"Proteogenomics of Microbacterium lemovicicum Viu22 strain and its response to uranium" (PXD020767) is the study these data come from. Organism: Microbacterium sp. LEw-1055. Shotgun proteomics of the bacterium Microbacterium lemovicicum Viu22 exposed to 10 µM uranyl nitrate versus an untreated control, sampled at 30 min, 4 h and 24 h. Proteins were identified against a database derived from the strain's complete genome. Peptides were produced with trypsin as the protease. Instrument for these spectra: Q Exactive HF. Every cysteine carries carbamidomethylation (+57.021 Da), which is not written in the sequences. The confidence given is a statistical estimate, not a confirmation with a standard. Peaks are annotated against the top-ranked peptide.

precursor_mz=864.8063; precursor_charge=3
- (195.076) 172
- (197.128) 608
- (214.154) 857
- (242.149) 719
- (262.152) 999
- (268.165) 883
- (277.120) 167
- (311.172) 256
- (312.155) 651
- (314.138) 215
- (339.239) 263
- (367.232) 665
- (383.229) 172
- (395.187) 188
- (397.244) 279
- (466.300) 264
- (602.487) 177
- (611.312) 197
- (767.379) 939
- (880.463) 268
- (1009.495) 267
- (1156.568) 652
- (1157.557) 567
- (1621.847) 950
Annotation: 197.128 internal PV; 214.154 a2; 242.149 b2; 262.152 y2; 268.165 internal IPG; 311.172 b3-18; 312.155 b3-17; 367.232 internal PGLV; 466.300 internal PGLVV; 767.379 y7; 880.463 y8; 1009.495 y9; 1156.568 y10; 1621.847 y15
Peptide call: QLSVVETTIPGLVVFELPVHGDSR (probable, 90%)
Modifications: none
Monoisotopic mass: 2591.3959 Da
Error: +0.5 ppm
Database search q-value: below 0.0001
Measured neutral mass: 2591.397 Da
Residues the ladder does not order: Q1-L2, S3-I9, P10-V14, P18-D22, S23-R24